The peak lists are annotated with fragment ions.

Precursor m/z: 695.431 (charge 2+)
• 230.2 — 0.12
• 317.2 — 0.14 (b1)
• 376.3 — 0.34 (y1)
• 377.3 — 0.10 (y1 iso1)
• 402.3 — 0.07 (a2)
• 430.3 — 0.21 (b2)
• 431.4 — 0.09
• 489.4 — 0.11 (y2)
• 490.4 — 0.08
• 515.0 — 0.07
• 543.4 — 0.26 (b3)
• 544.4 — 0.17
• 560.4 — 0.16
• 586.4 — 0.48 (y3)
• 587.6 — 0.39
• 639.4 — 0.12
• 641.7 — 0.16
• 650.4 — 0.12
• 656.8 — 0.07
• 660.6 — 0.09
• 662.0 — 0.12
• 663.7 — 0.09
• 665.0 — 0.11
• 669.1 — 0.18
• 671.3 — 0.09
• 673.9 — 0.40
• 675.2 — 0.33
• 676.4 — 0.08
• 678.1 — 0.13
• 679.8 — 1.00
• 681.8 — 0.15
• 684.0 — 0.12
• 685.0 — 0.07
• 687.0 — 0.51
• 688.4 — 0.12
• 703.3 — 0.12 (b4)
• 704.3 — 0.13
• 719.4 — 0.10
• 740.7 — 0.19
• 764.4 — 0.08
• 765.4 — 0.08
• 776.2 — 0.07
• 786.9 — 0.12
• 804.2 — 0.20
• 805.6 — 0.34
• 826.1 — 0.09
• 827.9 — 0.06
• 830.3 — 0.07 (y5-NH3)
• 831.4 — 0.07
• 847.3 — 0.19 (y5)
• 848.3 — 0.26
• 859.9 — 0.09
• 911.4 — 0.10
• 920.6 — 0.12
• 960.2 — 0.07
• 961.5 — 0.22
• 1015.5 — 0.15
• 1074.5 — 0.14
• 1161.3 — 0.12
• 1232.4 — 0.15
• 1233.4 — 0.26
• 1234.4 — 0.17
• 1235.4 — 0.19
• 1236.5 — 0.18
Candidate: (+229.16)-SLLC(+57.02)TPIK(+229.16)
Est. probability: 99%
Alternative assignments: none
Calculated monoisotopic mass: 1388.8467 Da
Explained intensity: 19%
Bond coverage: 7 of 7
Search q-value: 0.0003
Source protein: cGMP-specific 3',5'-cyclic phosphodiesterase (PDE5A, O76074)
Location: 450-457

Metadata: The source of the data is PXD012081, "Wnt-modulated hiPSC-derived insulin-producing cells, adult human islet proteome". The sample originates from Homo sapiens. Recorded for this sample: run type: fraction series; material: hiPSC-derived pancreatic endocrine cells and adult pancreatic islets (mixed in TMT pool); extract: basic pH reversed-phase peptide fraction. Proteolysis: trypsin. The measurements used Orbitrap Fusion as the mass spectrometer and CID for fragmentation. Fragments were measured at unit resolution, so match them within 0.5 m/z.